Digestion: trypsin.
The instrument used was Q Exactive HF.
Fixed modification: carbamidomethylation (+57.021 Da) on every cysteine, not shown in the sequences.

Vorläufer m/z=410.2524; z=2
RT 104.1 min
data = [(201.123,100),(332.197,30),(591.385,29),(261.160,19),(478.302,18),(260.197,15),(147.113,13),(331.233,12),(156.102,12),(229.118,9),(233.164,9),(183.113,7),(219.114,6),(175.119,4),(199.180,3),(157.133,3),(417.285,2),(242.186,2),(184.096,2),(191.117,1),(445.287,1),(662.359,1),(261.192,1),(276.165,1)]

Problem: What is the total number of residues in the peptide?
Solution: A total of 7 residues.

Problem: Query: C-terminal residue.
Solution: The residue is lysine (K).

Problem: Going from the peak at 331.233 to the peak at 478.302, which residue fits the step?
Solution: The gap is 147.069, which matches phenylalanine (F), residue mass 147.068.

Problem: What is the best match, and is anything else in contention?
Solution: DIIFAIK
Probability correct: 95%
Other candidates: DLIFALK 5%

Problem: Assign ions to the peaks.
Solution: 201.123 a2, 332.197 int(IFA), 591.385 y5, 261.160 int(IF), 478.302 y4, 260.197 y2, 147.113 y1, 331.233 y3, 229.118 b2, 233.164 int(IF-28), 219.114 int(FA), 242.186 y2-18, 191.117 int(FA-28)

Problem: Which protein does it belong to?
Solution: Pyruvate dehydrogenase E1 component subunit beta, mitochondrial (PDHB, P11177), residues 348 to 354; the same sequence is also encoded elsewhere (other genes: 1).

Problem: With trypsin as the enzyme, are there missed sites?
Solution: Missed cleavages: none.